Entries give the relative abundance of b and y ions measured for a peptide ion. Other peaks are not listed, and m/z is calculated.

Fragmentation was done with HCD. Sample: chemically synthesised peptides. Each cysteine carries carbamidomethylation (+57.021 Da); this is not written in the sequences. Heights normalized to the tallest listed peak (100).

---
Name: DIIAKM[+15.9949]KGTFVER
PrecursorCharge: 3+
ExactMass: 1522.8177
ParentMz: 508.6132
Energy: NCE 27
mass: [175.1190, 229.1183, 275.6528, 304.1616, 342.2024, 403.2299, 413.2395, 418.7349, 437.2468, 487.7706, 492.2526, 541.3344, 550.2984, 556.3000, 591.8186, 648.3607, 651.3461, 688.3698, 708.3675, 816.4648, 836.4625, 983.4979]
rel: [6, 33, 1, 3, 8, 6, 3, 2, 2, 2, 10, 2, 10, 22, 69, 100, 6, 1, 13, 1, 4, 2]
assignment: ["y1", "b2", "y4 2+", "y2", "b3", "y3", "b4", "y7 2+", "b8 2+", "b9 2+", "y8 2+", "b5", "y4", "y9 2+", "y10 2+", "y11 2+", "y5", "b6", "y6", "b7", "y7", "y8"]

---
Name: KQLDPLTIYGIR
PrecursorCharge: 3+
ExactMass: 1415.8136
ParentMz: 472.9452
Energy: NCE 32
mass: [175.1190, 243.1396, 254.6475, 257.1608, 288.2030, 291.6659, 345.2245, 370.2449, 398.7318, 485.2718, 508.2878, 582.3246, 621.3719, 695.4086, 722.4196, 796.4564, 909.5404]
rel: [12, 1, 3, 2, 3, 4, 39, 7, 4, 43, 100, 20, 35, 20, 48, 13, 3]
assignment: ["y1", "b4 2+", "y4 2+", "b2", "y2", "b5 2+", "y3", "b3", "b7 2+", "b4", "y4", "b5", "y5", "b6", "y6", "b7", "b8"]

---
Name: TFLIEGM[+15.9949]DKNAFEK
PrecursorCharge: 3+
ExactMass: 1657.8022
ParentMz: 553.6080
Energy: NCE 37
mass: [147.1128, 249.1234, 276.1554, 362.2074, 423.2238, 494.2609, 499.7342, 528.2449, 592.7662, 608.3038, 649.3083, 736.3988, 851.4258, 1055.4827, 1184.5253]
rel: [46, 100, 23, 10, 14, 14, 4, 27, 16, 31, 16, 22, 18, 16, 17]
assignment: ["y1", "b2", "y2", "b3", "y3", "y4", "y8 2+", "y9 2+", "y10 2+", "y5", "y11 2+", "y6", "y7", "y9", "y10"]

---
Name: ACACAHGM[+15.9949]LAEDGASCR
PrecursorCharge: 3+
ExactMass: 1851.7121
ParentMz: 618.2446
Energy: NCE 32
mass: [175.1190, 232.0750, 303.1122, 335.1496, 364.6338, 422.1816, 433.1771, 438.1515, 493.2188, 494.6935, 530.2121, 550.2402, 660.2770, 665.2672, 671.2388, 695.7955, 728.2603, 775.8109, 794.3098, 811.3294, 865.3469, 875.2957, 891.3447, 978.4309, 988.3798, 1059.4169, 1125.4663, 1182.4878]
rel: [9, 59, 11, 5, 2, 28, 1, 26, 13, 17, 2, 82, 19, 70, 2, 13, 4, 21, 81, 100, 36, 18, 8, 11, 11, 5, 2, 14]
assignment: ["y1", "b2", "b3", "y2", "b7 2+", "y3", "y8 2+", "b8 2+", "y4", "b9 2+", "b10 2+", "y5", "y12 2+", "y6", "b6", "y13 2+", "b7", "y14 2+", "y7", "y15 2+", "y8", "b8", "y16 2+", "y9", "b9", "b10", "y10", "y11"]

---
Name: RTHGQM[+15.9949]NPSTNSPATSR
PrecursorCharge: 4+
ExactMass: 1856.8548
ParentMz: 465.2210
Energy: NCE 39
mass: [175.1190, 198.1111, 226.6219, 258.1561, 262.1510, 266.1479, 281.1293, 290.6512, 309.6639, 363.1987, 364.1689, 366.6854, 395.2150, 417.2092, 421.1903, 434.2358, 452.2365, 469.7167, 499.2284, 509.2516, 513.2327, 531.2885, 580.2950, 618.3206, 727.3304, 732.3635, 833.4112, 841.3734, 842.3788]
rel: [19, 5, 2, 6, 10, 28, 3, 30, 2, 37, 38, 5, 21, 4, 100, 66, 10, 9, 3, 1, 3, 99, 17, 17, 7, 11, 4, 26, 9]
assignment: ["y1", "b3 2+", "b4 2+", "b2", "y2", "y5 2+", "b7 3+", "b5 2+", "y6 2+", "y3", "b6 2+", "y7 2+", "b3", "y8 2+", "b7 2+", "y4", "b4", "b8 2+", "b14 3+", "y10 2+", "b9 2+", "y5", "b5", "y6", "b6", "y7", "y8", "b7", "b16 2+"]

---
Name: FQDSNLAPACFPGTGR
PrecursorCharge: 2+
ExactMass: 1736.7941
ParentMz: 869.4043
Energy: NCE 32
mass: [175.1190, 232.1404, 276.1343, 390.2096, 391.1612, 478.1932, 487.2623, 592.2361, 634.3307, 705.3203, 776.3574, 794.3614, 865.3985, 944.4472, 962.4512, 1033.4884, 1146.5724, 1260.6154, 1347.6473, 1462.6743]
rel: [2, 1, 8, 1, 6, 2, 16, 1, 5, 3, 3, 4, 3, 2, 100, 35, 10, 6, 6, 10]
assignment: ["y1", "y2", "b2", "y4", "b3", "b4", "y5", "b5", "y6", "b6", "b7", "y7", "y8", "b9", "y9", "y10", "y11", "y12", "y13", "y14"]

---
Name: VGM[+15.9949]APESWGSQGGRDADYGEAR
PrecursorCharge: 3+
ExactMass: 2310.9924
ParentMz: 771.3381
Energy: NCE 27
mass: [157.0972, 175.1190, 246.1561, 304.1326, 375.1697, 472.2224, 583.7629, 595.2834, 647.7922, 691.3082, 719.8189, 781.3475, 812.8586, 856.3746, 920.8959, 969.4222, 1004.9408, 1078.4585, 1106.9692]
rel: [1, 1, 4, 15, 9, 1, 1, 8, 1, 1, 11, 2, 7, 13, 6, 100, 28, 2, 5]
assignment: ["b2", "y1", "y2", "b3", "b4", "b5", "y11 2+", "y5", "y12 2+", "y13 2+", "y14 2+", "y7", "y15 2+", "y16 2+", "y17 2+", "y18 2+", "y19 2+", "y20 2+", "y21 2+"]